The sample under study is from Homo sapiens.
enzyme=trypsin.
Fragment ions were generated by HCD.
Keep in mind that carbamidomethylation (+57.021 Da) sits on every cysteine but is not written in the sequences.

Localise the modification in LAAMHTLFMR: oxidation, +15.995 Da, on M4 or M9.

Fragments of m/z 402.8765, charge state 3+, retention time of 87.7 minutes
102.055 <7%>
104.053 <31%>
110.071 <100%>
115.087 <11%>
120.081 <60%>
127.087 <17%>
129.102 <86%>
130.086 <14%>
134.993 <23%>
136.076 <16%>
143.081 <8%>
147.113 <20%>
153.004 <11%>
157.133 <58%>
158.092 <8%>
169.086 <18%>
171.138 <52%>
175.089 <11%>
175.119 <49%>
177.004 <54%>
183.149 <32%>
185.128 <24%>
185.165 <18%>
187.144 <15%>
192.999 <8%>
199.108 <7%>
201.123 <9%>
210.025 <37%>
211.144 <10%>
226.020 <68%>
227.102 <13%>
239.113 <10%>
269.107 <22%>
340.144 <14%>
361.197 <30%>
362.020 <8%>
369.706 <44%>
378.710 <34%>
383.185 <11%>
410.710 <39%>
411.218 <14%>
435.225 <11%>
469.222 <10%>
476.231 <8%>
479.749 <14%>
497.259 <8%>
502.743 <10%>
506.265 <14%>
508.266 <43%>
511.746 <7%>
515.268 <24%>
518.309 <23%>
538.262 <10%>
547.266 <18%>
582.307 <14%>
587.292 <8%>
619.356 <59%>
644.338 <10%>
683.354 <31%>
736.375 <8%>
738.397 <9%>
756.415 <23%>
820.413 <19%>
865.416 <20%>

M9, not M4, is consistent with b7^2 at 369.706, y6^2 at 410.710 and y5 at 683.354. M9 is the site: LAAMHTLFM[Oxidation]R.

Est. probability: 0.99
Marked peaks: 104.053 Imm-M, 110.071 Imm-H, 120.081 Imm-F, 157.133 a2, 158.092 y1-NH3, 175.119 y1, 185.128 b2, 340.144 internal-AMH, 369.706 b7^2, 378.710 y6-CH4SO^2, 410.710 y6^2, 469.222 y3, 476.231 y7^2, 479.749 y8-CH4SO^2, 502.743 y8-H2O^2, 511.746 y8^2, 515.268 y9-CH4SO^2, 518.309 y4-CH4SO, 538.262 y9-H2O^2, 547.266 y9^2, 582.307 y4, 619.356 y5-CH4SO, 683.354 y5, 738.397 b7, 756.415 y6-CH4SO, 820.413 y6